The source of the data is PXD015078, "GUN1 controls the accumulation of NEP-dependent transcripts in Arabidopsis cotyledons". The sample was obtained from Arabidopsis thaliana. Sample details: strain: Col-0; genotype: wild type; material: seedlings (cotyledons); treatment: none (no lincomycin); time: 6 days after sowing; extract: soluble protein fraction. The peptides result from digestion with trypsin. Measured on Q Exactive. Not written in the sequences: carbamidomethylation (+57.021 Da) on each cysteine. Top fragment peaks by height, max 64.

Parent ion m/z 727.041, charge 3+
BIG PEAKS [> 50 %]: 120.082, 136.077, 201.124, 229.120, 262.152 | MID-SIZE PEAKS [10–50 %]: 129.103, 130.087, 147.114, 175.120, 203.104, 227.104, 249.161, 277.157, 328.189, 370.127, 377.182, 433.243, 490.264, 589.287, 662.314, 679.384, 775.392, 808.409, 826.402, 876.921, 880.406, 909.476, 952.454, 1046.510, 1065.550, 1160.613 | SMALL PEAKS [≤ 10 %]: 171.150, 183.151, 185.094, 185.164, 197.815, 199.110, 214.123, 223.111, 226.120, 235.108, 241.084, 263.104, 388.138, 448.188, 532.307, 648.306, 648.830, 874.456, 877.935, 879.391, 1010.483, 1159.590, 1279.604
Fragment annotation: {"175.12": "y(1)+ +R", "262.15": "y(2)+ +S", "377.18": "y(3)+ +N(deam)", "490.26": "y(4)+ +L", "662.31": "y(6)+ +GD", "775.39": "y(7)+ +I", "874.46": "y(8)+ +V", "1046.51": "y(10)+ +GD", "1159.59": "y(11)+ +L", "648.83": "y(12)++ +H", "826.40": "y(15)++ +PEE", "876.92": "y(16)++ +T", "229.12": "b(2)+ +VE", "328.19": "b(3)+ +V", "1279.60": "y(12)-NH3+", "201.12": "a(2)+", "199.11": "internal TP", "227.10": "internal PE"}
Proposed peptides:
1. VEVVTPEEHLGDVIGDLN(deam)SR, probability 99%
Chemical formula: C93H151N25O35; Theoretical neutral mass: 2178.0804 Da; Explained intensity: 42%